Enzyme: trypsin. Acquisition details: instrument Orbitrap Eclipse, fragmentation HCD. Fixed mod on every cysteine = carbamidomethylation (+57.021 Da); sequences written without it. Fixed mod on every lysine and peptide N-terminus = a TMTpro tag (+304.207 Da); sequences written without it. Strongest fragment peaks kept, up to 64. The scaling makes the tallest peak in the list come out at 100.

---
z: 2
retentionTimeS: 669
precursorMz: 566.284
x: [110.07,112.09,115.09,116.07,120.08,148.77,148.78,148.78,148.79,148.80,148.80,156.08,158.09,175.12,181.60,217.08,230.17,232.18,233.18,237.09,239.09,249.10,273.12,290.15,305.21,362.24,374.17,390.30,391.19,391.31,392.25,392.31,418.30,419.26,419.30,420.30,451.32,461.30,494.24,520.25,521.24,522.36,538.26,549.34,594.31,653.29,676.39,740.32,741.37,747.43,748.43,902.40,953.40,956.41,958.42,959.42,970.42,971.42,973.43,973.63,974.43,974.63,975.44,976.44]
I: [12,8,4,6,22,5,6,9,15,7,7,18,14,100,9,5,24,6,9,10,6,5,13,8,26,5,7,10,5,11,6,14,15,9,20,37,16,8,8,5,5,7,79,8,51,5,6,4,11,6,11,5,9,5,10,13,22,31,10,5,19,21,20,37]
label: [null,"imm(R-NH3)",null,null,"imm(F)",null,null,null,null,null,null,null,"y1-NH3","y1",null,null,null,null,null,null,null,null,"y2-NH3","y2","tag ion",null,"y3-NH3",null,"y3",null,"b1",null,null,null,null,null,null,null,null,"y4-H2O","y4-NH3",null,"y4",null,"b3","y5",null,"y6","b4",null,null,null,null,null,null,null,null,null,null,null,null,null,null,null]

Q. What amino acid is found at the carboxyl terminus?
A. The residue is arginine (R).

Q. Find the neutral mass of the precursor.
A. Using (m/z − 1.00728) × 2, the mass is 1130.553 Da.

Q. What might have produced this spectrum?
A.
1) SSDFTDR [99%]

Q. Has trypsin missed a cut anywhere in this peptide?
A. Count: 0.

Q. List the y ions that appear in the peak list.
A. y1, y2, y3, y4, y5 and y6.